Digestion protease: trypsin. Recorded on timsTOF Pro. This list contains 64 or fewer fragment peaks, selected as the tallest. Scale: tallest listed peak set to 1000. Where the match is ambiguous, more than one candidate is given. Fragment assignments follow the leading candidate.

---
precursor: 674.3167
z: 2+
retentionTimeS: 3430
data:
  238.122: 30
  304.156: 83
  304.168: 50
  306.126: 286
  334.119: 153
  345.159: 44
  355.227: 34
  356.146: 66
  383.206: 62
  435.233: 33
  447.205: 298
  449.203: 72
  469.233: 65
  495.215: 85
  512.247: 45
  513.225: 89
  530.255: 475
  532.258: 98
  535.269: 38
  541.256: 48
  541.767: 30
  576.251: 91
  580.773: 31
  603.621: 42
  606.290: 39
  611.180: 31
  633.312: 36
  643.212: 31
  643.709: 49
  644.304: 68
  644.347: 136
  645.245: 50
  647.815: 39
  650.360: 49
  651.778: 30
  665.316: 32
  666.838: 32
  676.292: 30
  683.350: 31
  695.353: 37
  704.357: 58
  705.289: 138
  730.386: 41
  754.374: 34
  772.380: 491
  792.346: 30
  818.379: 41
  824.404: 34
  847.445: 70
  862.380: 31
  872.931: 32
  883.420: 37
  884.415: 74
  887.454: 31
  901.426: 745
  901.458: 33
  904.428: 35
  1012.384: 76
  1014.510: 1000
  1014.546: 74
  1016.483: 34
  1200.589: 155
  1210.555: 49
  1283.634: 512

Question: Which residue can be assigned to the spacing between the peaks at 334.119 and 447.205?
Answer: Gap: 113.086 | Match: leucine or isoleucine (L/I) | Residue mass: 113.084

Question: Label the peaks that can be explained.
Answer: 304.156 (y2); 306.126 (a2); 334.119 (b2); 356.146 (internal-PEE); 383.206 (b3-CH4SO); 447.205 (b3); 512.247 (y4-H2O); 513.225 (y4-NH3); 530.255 (y4); 576.251 (b4); 665.316 (precursor-H2O²⁺); 705.289 (b5); 754.374 (y6-H2O); 772.380 (y6); 818.379 (b6); 883.420 (y7-H2O); 901.426 (y7); 1014.510 (y8); 1200.589 (y9)

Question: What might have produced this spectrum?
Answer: M[+15.9949]WLEEIPEER (99%)

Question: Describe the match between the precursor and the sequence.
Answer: The error is +0.9 ppm, given a calculated m/z of 674.3161.

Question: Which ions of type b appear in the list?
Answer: b2, b3, b4, b5 and b6.

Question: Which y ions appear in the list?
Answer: y2, y4, y6, y7, y8 and y9.

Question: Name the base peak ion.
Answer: For m/z 1014.510, the assignment is y8: the last 8 residues (LEEIPEER), charge 1+.